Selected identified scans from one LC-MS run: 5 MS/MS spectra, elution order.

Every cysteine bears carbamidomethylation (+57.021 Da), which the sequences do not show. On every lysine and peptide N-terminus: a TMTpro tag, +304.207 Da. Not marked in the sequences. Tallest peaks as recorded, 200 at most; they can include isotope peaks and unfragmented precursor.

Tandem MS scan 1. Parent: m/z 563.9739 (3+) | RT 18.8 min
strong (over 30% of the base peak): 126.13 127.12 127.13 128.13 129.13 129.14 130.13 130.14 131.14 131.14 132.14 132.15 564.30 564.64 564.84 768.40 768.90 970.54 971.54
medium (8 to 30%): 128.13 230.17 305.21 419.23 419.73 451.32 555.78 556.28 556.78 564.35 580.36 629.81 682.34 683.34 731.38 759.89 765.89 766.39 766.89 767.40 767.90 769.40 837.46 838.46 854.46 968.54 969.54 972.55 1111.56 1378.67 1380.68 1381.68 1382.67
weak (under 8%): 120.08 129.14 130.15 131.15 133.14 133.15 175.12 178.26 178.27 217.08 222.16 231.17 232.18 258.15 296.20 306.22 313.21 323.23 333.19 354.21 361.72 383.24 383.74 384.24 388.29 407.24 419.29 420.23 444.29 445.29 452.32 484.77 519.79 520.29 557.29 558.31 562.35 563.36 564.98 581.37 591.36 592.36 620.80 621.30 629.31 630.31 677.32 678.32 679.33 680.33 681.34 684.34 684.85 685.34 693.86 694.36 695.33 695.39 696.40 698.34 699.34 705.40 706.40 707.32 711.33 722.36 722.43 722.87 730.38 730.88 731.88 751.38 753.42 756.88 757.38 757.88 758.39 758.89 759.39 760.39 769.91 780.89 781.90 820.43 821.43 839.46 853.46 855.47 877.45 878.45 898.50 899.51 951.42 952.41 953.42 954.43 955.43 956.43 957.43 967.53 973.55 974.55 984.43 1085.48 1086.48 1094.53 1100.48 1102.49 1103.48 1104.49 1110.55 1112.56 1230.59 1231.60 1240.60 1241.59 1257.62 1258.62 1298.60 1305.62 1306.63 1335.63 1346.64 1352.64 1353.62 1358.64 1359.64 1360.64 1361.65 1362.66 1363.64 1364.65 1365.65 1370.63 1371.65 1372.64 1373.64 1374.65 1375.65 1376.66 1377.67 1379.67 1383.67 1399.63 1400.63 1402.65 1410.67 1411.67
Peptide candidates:
#1 RFNDGTDEK, probability 90%
Calculated mass: 1688.8979 Da
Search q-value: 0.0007
Neutral mass: 1688.900 Da
Order taken from the database: R1-N3, G5-T6
Interpreted peaks:
reporter	128.13
reporter	130.13
reporter	129.14
reporter	130.14
reporter	131.14
reporter	129.13
reporter	131.14
reporter	132.14
reporter	127.13
reporter	127.12
reporter	132.15
reporter	126.13
b4^2+	419.23
y2	580.36
y1	451.32
reporter	128.13
b4	837.46
b4 M+1	838.46
b7^2+	555.78
intact tag	305.21
y5	853.46
y2 M+1	581.37
reporter	133.14
y3	695.39
b7	1110.55
y3 M+1	696.40
y1 M+1	452.32
b2-NH3	591.36
imm F	120.08
y2-H2O	562.35
b4 M+2	839.46
reporter	133.15
reporter	129.14
y2-H2O M+1	563.36
intact tag M+1	306.22
b4-NH3	820.43
b2-NH3 M+1	592.36
b3-NH3	705.40
b5-NH3	877.45
reporter	131.15
b3	722.43
reporter	130.15
b3^2+	361.72
b5-NH3 M+1	878.45

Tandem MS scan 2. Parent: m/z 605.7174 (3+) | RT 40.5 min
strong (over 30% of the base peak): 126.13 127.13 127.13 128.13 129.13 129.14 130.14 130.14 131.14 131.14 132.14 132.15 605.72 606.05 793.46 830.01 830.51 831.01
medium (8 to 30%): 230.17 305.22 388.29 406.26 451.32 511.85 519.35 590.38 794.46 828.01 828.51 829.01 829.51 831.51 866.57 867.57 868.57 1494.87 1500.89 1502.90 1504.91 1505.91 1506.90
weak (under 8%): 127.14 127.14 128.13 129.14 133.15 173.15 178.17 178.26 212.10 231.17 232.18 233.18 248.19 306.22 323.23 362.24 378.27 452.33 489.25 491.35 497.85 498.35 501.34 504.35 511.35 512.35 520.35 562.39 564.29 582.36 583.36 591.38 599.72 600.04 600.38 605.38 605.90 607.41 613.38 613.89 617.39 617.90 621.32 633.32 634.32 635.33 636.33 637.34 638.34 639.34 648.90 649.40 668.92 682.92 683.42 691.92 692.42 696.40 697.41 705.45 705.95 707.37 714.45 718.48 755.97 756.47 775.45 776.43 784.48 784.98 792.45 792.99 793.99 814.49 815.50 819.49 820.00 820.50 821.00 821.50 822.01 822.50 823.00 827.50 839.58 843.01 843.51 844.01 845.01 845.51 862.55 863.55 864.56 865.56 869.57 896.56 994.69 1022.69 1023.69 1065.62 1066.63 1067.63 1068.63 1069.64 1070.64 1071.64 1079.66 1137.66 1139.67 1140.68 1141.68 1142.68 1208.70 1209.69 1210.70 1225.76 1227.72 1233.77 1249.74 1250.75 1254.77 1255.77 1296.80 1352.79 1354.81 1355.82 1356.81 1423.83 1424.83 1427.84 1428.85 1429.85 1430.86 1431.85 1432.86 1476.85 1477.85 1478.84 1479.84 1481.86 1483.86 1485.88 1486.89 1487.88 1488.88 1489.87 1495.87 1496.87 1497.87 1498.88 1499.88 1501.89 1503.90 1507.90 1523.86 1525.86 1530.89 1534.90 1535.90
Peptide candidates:
#1 TLAKPNMK, probability 99%
Calculated mass: 1814.1270 Da
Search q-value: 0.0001
Neutral mass: 1814.130 Da
Order taken from the database: none
Interpreted peaks:
reporter	127.13
reporter	126.13
reporter	128.13
reporter	127.13
prec^3+	605.72
reporter	129.13
reporter	131.14
y4	793.46
reporter	132.14
reporter	132.15
reporter	131.14
reporter	129.14
reporter	130.14
prec^3+ M+1	606.05
reporter	130.14
b4^2+	511.85
b3	590.38
intact tag	305.22
y4 M+1	794.46
b1	406.26
y1	451.32
b2	519.35
y2	582.36
reporter	128.13
y5^2+	613.38
y7^2+	705.45
y6^2+	648.90
y3	696.40
b4^2+ M+1	512.35
b4	1022.69
b6^2+	617.39
b7^2+	682.92
y7^2+ M+1	705.95
a1	378.27
y4-NH3	776.43
reporter	127.14
a2	491.35
y6^2+ M+1	649.40
prec-NH3^3+	600.04
a3	562.39
y5	1225.76
b6^2+ M+1	617.90
b7^2+ M+1	683.42
prec-NH3^3+ M+1	600.38
b3 M+1	591.38
y5^2+ M+1	613.89
a4	994.69
b2-H2O	501.34
y4-H2O	775.45
prec-H2O^3+	599.72
y2 M+1	583.36
y6	1296.80
b4 M+1	1023.69
reporter	129.14
reporter	133.15
intact tag M+1	306.22
b2 M+1	520.35
y3 M+1	697.41
y1 M+1	452.33

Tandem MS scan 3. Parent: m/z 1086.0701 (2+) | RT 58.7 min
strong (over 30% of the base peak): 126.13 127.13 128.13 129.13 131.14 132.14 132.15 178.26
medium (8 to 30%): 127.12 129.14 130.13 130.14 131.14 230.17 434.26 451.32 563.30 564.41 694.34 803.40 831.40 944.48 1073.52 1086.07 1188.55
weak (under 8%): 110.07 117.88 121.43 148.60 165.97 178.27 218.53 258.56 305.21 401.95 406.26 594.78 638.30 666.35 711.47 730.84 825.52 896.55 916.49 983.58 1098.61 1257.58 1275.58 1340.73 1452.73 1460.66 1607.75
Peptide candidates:
#1 EEMHLEDSANFIK, probability 99%
Calculated mass: 2170.1226 Da
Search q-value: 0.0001
Neutral mass: 2170.126 Da
Order taken from the database: none
Interpreted peaks:
reporter	126.13
reporter	127.13
reporter	132.14
reporter	129.13
reporter	131.14
reporter	128.13
reporter	132.15
y1	451.32
b4	831.40
reporter	131.14
b2	563.30
b3	694.34
reporter	127.12
reporter	130.13
reporter	129.14
reporter	130.14
a4	803.40
b5	944.48
prec^2+	1086.07
b7	1188.55
b6	1073.52
y2	564.41
b1	434.26
y3	711.47
y9	1340.73
b10	1460.66
y6	983.58
a3	666.35
b10^2+	730.84
y4	825.52
y5	896.55
intact tag	305.21
b7^2+	594.78
b8-H2O	1257.58
imm H	110.07
a1	406.26
b11	1607.75
b8	1275.58
y7	1098.61
b8^2+	638.30
a5	916.49

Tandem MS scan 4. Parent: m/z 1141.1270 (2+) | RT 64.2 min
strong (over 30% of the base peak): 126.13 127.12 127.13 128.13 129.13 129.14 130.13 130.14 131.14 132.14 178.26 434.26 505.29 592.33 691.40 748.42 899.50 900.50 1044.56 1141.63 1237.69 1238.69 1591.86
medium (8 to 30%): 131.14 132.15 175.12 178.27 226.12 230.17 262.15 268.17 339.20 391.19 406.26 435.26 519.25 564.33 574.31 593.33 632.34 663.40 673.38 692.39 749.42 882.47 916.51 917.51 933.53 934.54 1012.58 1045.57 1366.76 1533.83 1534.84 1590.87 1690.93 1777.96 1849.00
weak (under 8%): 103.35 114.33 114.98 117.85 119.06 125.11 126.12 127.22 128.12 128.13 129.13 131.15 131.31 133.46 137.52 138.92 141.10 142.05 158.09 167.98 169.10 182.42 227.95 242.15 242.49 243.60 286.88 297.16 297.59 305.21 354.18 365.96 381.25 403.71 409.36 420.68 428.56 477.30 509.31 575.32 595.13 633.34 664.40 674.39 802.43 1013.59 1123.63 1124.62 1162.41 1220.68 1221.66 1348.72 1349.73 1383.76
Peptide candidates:
#1 EASVGPAQPQLPAVLQESR, probability 99%
Calculated mass: 2280.2398 Da
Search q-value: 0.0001
Neutral mass: 2280.239 Da
Order taken from the database: P6-A7, P9-Q10, P12-V14
Interpreted peaks:
reporter	127.12
b3	592.33
y11 M+1	1238.69
y8	899.50
y11	1237.69
reporter	128.13
b1	434.26
reporter	126.13
reporter	129.13
reporter	130.13
b4	691.40
reporter	127.13
b2	505.29
reporter	129.14
reporter	131.14
b5	748.42
reporter	130.14
y8 M+1	900.50
b8	1044.56
reporter	132.14
b3 M+1	593.33
reporter	132.15
a4	663.40
b8 M+1	1045.57
b4-H2O	673.38
y2	262.15
b7	916.51
y15	1590.87
reporter	131.14
b3-H2O	574.31
internal-PAV	268.17
internal-QP	226.12
b5 M+1	749.42
a1	406.26
a3	564.33
b4 M+1	692.39
y5	632.34
y9	1012.58
y1	175.12
internal-PQL	339.20
y14	1533.83
b1 M+1	435.26
y3	391.19
y4	519.25
y8-NH3	882.47
b7 M+1	917.51
y9 M+1	1013.59
internal-PAQ	297.16
a2	477.30
y5 M+1	633.34
internal-LPAV	381.25
reporter	128.13
b3-H2O M+1	575.32
a4 M+1	664.40
y1-NH3	158.09
b4-H2O M+1	674.39
internal-QPQ	354.18
y12-NH3	1348.72
internal-PA	169.10
reporter	128.12
reporter	126.12
y12-NH3 M+1	1349.73
intact tag	305.21
internal-PAVLQ	509.31
reporter	129.13
internal-QL	242.15
internal-PA-CO	141.10
reporter	131.15

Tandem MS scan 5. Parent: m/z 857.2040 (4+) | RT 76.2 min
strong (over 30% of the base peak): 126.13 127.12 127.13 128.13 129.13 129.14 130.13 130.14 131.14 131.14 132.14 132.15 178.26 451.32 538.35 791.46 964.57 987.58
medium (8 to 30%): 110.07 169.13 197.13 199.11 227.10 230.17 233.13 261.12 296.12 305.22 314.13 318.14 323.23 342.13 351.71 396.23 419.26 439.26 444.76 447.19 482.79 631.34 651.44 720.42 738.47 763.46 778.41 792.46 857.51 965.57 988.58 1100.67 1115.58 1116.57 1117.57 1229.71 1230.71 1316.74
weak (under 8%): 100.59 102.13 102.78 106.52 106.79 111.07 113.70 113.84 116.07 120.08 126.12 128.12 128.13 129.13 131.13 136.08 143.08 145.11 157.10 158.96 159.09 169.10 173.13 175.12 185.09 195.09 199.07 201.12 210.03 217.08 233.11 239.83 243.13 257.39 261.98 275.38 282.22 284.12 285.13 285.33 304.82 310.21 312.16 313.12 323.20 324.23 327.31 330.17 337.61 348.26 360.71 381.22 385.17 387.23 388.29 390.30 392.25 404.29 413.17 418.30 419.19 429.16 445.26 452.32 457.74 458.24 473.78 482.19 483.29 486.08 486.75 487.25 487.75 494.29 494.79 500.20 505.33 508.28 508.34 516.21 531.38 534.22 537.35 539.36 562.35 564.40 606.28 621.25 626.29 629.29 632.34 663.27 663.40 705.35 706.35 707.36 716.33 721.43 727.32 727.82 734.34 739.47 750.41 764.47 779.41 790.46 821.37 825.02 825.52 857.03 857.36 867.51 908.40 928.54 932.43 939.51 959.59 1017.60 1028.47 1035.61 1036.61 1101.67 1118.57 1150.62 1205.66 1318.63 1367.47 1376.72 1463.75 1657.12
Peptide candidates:
#1 SLGTGAPVIESPYGESISPEDAPESISK, probability 99%
Calculated mass: 3424.7747 Da
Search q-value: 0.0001
Neutral mass: 3424.787 Da
Order taken from the database: P7-V8, P12-I17, P19-E20
Interpreted peaks:
b6	791.46
y2	538.35
reporter	130.13
reporter	129.13
reporter	129.14
reporter	130.14
reporter	127.12
y1	451.32
reporter	128.13
reporter	127.13
reporter	131.14
y6	964.57
reporter	131.14
reporter	126.13
reporter	132.14
reporter	132.15
b8	987.58
y4	738.47
b5	720.42
b6 M+1	792.46
internal-PE	227.10
internal-PED	342.13
y3	651.44
b9	1100.67
internal-PV	197.13
internal-PV-CO	169.13
internal-PYGE	447.19
y9-H2O^2+	631.34
y6^2+	482.79
internal-ESP	314.13
internal-ESP-H2O	296.12
a6	763.46
b10	1229.71
internal-PE-CO	199.11
b8 M+1	988.58
y6 M+1	965.57
internal-PY-CO	233.13
intact tag	305.22
internal-PY	261.12
b10 M+1	1230.71
internal-PVIE	439.26
b11	1316.74
internal-PYG	318.14
b4	663.40
y2 M+1	539.36
internal-SPED	429.16
imm Y	136.08
internal-PYGES	534.22
y5	867.51
internal-PEDA	413.17
a8	959.59
internal-PVI	310.21
y10	1376.72
reporter	128.13
b9 M+1	1101.67
internal-SI-CO	173.13
b5 M+1	721.43
internal-APES	385.17
b2	505.33
y7	1035.61
internal-IE	243.13
a6 M+1	764.47
y1 M+1	452.32
y4 M+1	739.47
b3	562.35
internal-SP	185.09
y8	1150.62
reporter	129.13
internal-ES	217.08
internal-ES-H2O	199.07
internal-SP-CO	157.10
y7 M+1	1036.61
internal-IES	330.17
b1	392.25
y6^2+ M+1	483.29
y11	1463.75
y6-H2O^2+	473.78
reporter	128.12
internal-DAP	284.12
internal-AP	169.10
internal-IES-H2O	312.16
internal-SI	201.12
reporter	131.13
reporter	126.12

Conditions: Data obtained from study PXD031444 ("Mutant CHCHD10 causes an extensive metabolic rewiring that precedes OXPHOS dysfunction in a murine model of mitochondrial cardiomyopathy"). Sampled organism(s): Mus musculus. Cleavage enzyme: trypsin. The instrument was Orbitrap Fusion Lumos, and the fragmentation method was HCD.